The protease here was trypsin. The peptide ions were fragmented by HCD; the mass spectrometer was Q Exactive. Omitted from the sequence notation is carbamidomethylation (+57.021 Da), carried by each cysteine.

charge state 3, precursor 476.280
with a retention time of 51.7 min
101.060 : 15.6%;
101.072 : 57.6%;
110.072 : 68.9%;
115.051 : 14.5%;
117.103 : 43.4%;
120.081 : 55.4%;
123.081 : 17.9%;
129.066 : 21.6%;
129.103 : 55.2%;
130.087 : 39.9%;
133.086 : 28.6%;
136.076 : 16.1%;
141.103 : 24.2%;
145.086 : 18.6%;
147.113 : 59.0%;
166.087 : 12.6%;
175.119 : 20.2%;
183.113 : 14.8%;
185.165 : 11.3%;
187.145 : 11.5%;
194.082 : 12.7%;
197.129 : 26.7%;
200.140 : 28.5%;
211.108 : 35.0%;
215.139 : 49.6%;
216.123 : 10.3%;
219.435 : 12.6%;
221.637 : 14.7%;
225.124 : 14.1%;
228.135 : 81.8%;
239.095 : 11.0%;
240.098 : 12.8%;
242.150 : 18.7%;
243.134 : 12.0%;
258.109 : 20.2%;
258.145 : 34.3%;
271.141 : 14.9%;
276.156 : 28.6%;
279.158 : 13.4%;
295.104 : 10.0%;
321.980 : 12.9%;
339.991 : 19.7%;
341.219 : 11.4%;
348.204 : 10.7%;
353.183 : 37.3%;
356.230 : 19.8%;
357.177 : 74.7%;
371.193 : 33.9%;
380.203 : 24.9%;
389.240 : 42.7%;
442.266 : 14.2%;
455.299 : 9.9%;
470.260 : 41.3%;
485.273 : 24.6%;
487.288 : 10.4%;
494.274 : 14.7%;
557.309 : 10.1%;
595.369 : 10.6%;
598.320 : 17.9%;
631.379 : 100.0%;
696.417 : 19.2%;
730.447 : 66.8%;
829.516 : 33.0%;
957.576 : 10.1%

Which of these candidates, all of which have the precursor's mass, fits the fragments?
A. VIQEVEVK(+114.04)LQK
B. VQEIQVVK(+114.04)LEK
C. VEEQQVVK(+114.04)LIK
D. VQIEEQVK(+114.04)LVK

B, sequence VQEIQVVK(+114.04)LEK.

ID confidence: 99%
Fragment annotation:
147.113 → y_1 +K
276.156 → y_2 +E
389.240 → y_3 +L
631.379 → y_4 +K(+114.04)
730.447 → y_5 +V
829.516 → y_6 +V
957.576 → y_7 +Q
228.135 → b_2 +VQ
357.177 → b_3 +E
470.260 → b_4 +I
598.320 → b_5 +Q
129.103 → y_1-H2O
130.087 → y_1-NH3
258.145 → y_2-H2O
211.108 → b_2-NH3
200.140 → a_2
442.266 → a_4
341.219 → IQV internal
353.183 → QEI-H2O internal
371.193 → QEI internal
455.299 → VK(+114.04)L internal
485.273 → K(+114.04)LE internal
101.072 → immonium Q